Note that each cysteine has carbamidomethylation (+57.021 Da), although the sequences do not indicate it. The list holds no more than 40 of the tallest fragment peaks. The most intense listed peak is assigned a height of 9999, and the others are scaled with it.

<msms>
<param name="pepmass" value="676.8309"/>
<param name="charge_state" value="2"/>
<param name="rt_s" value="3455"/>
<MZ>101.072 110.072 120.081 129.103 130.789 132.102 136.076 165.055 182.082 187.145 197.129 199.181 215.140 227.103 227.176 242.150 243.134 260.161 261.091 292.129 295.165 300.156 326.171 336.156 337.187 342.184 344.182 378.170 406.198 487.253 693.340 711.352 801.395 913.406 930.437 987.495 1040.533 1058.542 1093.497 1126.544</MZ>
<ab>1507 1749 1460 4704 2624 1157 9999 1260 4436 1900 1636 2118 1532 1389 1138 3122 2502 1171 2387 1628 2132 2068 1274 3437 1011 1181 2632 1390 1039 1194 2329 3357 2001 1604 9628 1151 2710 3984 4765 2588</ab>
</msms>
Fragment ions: 132.102 y1 +L, 260.161 y2 +Q, 801.395 b7, 930.437 b8 +E, 1093.497 b9 +Y, 242.150 y2-H2O, 243.134 y2-NH3, 406.198 y3-NH3, 913.406 b8-NH3, 300.156 LAD internal, 101.072 immonium Q, 136.076 immonium Y
Call: KLADMNQEYQL (confidence 0.90)
Elemental formula: C58H93N15O20S
Calculated monoisotopic mass: 1351.6442 Da
Mass error: +2.2 ppm
Matched intensity: 40%
Bond coverage: 4 of 10
Organism: Homo sapiens
Stretches of unproven order: K1-Q7

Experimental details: Taxonomy: Homo sapiens. Protease digestion: not performed. The data come from Q Exactive HF.